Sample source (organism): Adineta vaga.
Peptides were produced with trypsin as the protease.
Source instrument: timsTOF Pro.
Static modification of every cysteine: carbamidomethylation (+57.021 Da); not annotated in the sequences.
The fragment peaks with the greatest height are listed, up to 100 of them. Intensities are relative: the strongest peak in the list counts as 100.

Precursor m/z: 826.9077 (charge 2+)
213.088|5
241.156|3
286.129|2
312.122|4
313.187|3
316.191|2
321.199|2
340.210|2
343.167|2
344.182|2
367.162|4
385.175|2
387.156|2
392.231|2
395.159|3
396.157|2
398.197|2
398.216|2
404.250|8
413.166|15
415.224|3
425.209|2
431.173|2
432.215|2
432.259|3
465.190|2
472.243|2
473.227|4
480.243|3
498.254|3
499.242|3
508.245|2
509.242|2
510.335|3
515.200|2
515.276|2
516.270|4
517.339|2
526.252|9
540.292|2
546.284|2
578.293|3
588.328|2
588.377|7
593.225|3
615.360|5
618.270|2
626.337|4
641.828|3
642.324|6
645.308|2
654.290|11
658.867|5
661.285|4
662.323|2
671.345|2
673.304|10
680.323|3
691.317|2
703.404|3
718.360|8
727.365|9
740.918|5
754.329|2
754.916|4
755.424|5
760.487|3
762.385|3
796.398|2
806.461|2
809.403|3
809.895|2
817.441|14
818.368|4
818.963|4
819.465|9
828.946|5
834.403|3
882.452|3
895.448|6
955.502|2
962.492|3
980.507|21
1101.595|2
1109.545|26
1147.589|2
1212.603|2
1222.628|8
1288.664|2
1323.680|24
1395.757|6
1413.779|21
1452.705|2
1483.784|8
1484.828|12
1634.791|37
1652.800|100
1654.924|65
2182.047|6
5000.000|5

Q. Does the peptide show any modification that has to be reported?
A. The answer is no.

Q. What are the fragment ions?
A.
y3 +KEK: 404.25
y4 +L: 517.34
y5 +A: 588.38
y6 +D: 703.40
y7 +N: 817.44
y8 +Y: 980.51
y9 +E: 1109.55
y10 +L: 1222.63
y11 +T: 1323.68
y12 +E: 1452.71
y13 2+ +A: 762.39
b4: 431.17
b6 +LE: 673.30
y8-H2O: 962.49
y12-NH3 2+: 718.36
b3-H2O: 312.12
b4-H2O: 413.17
b5-H2O: 526.25
b7-H2O: 818.37
b12-H2O 2+: 680.32
a6: 645.31
parent: 1652.80
internal-ETL: 344.18
internal-ETLE: 473.23

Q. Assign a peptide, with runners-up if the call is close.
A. {"EAETLEYNDALKEK": "99%"}

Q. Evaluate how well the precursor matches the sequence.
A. Theoretical m/z 826.9043; mass error +4.1 ppm.

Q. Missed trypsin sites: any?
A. Yes, 1: after K12.